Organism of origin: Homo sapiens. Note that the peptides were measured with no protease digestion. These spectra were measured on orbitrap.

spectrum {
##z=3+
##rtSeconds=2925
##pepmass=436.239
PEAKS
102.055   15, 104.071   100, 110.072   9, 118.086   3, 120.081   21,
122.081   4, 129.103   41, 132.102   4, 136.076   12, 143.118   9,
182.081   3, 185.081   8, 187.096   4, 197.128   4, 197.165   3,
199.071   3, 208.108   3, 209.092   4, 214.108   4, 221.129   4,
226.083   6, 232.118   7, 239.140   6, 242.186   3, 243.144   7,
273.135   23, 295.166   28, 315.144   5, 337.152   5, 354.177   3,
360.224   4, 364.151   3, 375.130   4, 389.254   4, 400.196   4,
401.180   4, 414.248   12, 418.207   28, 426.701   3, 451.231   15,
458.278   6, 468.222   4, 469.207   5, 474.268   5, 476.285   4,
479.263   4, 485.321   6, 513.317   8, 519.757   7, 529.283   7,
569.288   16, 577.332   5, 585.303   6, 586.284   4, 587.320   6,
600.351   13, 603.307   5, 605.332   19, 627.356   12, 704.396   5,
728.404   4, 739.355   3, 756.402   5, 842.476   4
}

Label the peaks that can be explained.
118.086 (y1 +V), 360.224 (y3 +KN), 474.268 (y4 +N), 603.307 (y5 +E), 242.186 (b2 +KL), 389.254 (b3 +F), 476.285 (b4 +S), 605.332 (b5 +E), 704.396 (b6 +V), 585.303 (y5-H2O), 586.284 (y5-NH3), 458.278 (b4-H2O), 587.320 (b5-H2O), 529.283 (b9-H2O++), 577.332 (a5), 102.055 (immonium E), 120.081 (immonium F)

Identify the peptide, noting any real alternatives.
KLFSEVENKNV
Assignment confidence: high, 99%

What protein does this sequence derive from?
Insulin-degrading enzyme (IDE, P14735), residues 273 to 283.